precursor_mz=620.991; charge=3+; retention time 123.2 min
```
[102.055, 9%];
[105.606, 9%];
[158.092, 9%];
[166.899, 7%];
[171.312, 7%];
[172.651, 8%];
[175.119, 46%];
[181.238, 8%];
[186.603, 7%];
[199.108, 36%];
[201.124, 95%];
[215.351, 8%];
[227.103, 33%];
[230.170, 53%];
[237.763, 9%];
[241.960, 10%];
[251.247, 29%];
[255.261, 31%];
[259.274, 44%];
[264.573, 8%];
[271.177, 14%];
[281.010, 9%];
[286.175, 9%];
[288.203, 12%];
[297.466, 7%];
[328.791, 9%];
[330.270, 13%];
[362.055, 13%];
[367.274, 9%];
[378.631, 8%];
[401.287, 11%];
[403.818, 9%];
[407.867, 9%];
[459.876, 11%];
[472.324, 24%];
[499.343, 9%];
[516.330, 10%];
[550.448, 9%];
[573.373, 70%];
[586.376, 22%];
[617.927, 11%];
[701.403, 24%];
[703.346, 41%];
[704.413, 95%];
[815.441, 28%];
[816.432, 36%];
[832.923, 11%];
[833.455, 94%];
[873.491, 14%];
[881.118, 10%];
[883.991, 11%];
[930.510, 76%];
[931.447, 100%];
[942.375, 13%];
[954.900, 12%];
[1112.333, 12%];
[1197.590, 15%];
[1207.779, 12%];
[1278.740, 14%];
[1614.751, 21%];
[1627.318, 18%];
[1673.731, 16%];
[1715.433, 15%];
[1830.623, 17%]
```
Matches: {"DIK[TMT6plex]DDDPEMTAIIR": "firm, 99%"}
Mods: a TMT 6/10/11-plex tag on K3 | Formula: C76[13C]4H134N19[15N]O28S | Theoretical neutral mass: 1859.9502 Da | Intensity explained: 57% | From protein: Glycine hydroxymethyltransferase (MGAL_10B012135, A0A8B6D5N5) | Location: 14-27 | Observed mass: 1859.951 Da | Order not fixed by the main ion series: D1-K3
Annotated peaks: y1 +R at 175.119 | y2 +I at 288.203 | y3 +I at 401.287 | y4 +A at 472.324 | y5 +T at 573.373 | y6 +M at 704.413 | y7 +E at 833.455 | y8 +P at 930.510 | b3 +DIK[TMT6plex] at 586.376 | b4 +D at 701.403 | b5 +D at 816.432 | y1-NH3 at 158.092 | y2-NH3 at 271.177 | y7-H2O at 815.441 | a2 at 201.124 | int(PE-CO) at 199.108 | int(PE) at 227.103 | int(TAI) at 286.175 | int(K[TMT6plex]DDD) at 703.346 | immonium E at 102.055 | tag ion at 230.170

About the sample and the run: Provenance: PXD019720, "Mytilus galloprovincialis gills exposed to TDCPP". Sample species: Mytilus galloprovincialis. Sample details: run type: fraction series; material: gills; mixed conditions: control, solvent control (acetone) and TDCPP 10 µg/L at 7 and 28 days; extract: high pH reversed-phase peptide fraction; fraction: fraction 1. The digest was prepared with trypsin. Analysis was carried out on LTQ Orbitrap Elite.